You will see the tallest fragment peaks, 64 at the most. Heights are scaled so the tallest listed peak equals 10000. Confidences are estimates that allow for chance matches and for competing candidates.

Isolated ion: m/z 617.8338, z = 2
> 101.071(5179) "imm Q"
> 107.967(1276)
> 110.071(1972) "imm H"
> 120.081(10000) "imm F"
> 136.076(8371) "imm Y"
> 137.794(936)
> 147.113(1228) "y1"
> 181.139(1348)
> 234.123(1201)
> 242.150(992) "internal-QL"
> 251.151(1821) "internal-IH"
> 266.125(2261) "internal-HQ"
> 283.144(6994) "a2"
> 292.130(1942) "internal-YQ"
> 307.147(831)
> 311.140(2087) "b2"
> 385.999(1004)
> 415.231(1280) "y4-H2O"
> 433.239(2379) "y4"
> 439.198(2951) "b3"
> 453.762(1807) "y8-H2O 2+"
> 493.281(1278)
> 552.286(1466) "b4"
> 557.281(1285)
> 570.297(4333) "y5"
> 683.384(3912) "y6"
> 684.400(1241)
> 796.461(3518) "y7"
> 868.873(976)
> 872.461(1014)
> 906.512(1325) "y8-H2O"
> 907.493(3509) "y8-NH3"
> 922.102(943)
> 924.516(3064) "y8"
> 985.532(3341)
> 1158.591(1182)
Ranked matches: {"FYQLIHQGTK": 0.99}
Modified residues: none; Elemental formula: C58H87N15O15; Mass error: +2.0 ppm; Matched intensity: 80%; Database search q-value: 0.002; Protein match: Glucose-6-phosphate isomerase (GPI, P06744); Location: 391-400; Organism: Homo sapiens; Peptide ends: one end was not made by the enzyme; Residues whose order the peaks leave open: F1-Y2, Q7-T9

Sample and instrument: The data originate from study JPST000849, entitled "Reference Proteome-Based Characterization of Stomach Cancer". Organism: Homo sapiens. Experimental condition: strain: SNU-1; material: cells; health: stomach cancer; fraction: fraction 7. The digest was prepared with trypsin. MS instrument: Q Exactive | fragmentation: HCD.